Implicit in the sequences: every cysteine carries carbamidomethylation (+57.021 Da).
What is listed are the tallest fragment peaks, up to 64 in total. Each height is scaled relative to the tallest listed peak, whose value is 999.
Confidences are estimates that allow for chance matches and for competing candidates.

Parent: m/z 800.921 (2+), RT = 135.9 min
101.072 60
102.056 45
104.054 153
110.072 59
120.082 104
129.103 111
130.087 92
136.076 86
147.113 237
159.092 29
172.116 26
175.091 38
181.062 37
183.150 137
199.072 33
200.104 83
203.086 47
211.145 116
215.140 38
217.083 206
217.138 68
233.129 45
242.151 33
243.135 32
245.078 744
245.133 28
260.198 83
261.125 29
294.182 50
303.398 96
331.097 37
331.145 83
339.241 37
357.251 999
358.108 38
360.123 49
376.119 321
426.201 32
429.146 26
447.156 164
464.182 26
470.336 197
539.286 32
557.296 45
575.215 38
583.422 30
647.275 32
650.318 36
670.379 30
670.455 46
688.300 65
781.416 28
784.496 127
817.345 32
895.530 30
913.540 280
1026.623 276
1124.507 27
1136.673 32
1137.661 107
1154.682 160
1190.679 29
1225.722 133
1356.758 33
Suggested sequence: DEMAQLENSLLPLK 0.99
Mods: none; Share of listed intensity explained: 83%; Backbone bonds with an ion: 12 of 13; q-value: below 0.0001; Protein match: Complex I assembly factor Egm, mitochondrial (Egm, Q5U117)
Assigned peaks:
101.072 60 immonium Q
102.056 45 immonium E
104.054 153 immonium M
110.072 59 n/a
120.082 104 n/a
129.103 111 y1-H2O
130.087 92 y1-NH3
136.076 86 n/a
147.113 237 y1
159.092 29 n/a
172.116 26 n/a
175.091 38 int(MA-CO)
181.062 37 n/a
183.150 137 int(LP-CO)
199.072 33 n/a
200.104 83 int(AQ)
203.086 47 int(MA)
211.145 116 int(LP)
215.140 38 int(LE-CO)
217.083 206 a2
217.138 68 n/a
233.129 45 n/a
242.151 33 int(QL)
243.135 32 int(LE)
245.078 744 b2
245.133 28 n/a
260.198 83 y2
261.125 29 n/a
294.182 50 n/a
303.398 96 n/a
331.097 37 n/a
331.145 83 int(MAQ)
339.241 37 y3-H2O
357.251 999 y3
358.108 38 b3-H2O
360.123 49 n/a
376.119 321 b3
426.201 32 n/a
429.146 26 b4-H2O
447.156 164 b4
464.182 26 n/a
470.336 197 y4
539.286 32 n/a
557.296 45 n/a
575.215 38 b5
583.422 30 y5
647.275 32 n/a
650.318 36 n/a
670.379 30 n/a
670.455 46 y6
688.300 65 b6
781.416 28 n/a
784.496 127 y7
817.345 32 b7
895.530 30 y8-H2O
913.540 280 y8
1026.623 276 y9
1124.507 27 n/a
1136.673 32 y10-H2O
1137.661 107 y10-NH3
1154.682 160 y10
1190.679 29 n/a
1225.722 133 y11
1356.758 33 y12

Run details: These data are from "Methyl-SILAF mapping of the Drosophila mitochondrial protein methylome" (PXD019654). Origin (species): Drosophila melanogaster. The study maps mitochondrial protein methylation in Drosophila larvae using stable isotope labelling of amino acids in flies (methyl-SILAF) on holidic food. These runs appear to test whether folate species contribute methyl groups to proteins: larvae were fed heavy-labelled serine and total lysates were compared with a background run. The protein sample was treated with trypsin for digestion. How were the ions fragmented? By HCD.